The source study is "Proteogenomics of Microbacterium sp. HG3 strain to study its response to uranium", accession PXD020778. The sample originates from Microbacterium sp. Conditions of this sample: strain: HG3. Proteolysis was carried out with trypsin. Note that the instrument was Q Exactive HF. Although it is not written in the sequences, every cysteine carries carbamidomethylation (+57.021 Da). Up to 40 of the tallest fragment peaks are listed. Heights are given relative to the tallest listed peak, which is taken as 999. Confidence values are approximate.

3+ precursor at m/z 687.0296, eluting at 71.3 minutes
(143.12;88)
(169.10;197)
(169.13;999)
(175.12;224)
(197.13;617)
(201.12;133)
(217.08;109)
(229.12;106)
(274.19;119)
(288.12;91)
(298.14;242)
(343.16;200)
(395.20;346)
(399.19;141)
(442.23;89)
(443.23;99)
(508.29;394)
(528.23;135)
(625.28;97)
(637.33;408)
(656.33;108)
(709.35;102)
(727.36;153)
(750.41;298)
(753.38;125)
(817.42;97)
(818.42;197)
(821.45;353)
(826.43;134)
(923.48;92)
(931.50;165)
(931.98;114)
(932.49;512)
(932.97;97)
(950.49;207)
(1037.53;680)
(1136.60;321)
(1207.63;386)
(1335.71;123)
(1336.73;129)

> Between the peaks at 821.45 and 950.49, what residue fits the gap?
A residue mass of 129.04, that of glutamate (E), matches the observed gap of 129.04.

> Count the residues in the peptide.
19 residues.

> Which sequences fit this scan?
VPPAETEKAVSEALEIGYR
Reliability: confident, 99%

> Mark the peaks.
{"a_2+": 169.13, "y_9+": 1037.53, "b_2+": 197.13, "y_8-H2O+": 932.49, "y_5+": 637.33, "y_4+": 508.29, "y_11+": 1207.63, "y_7+": 821.45, "y_3+": 395.20, "y_10+": 1136.60, "y_6+": 750.41, "internal PAE": 298.14, "y_1+": 175.12, "y_8+": 950.49, "internal PA": 169.10, "internal PAET": 399.19, "internal PAETE": 528.23, "y_17++": 931.98, "internal SE": 217.08, "internal PAETEK": 656.33, "internal PPAETE": 625.28, "b_9+": 923.48, "internal SEA": 288.12}

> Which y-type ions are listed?
y1, y3, y4, y5, y6, y7, y8, y9, y10, y11 and y17.

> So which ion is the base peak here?
Peak at m/z 169.13, assigned a_2+: the first 2 residues (VP), charge 1+, minus CO.

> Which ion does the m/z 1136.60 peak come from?
The ion y_10+ gives the peak at m/z 1136.60; it corresponds to the last 10 residues (VSEALEIGYR), charge 1+.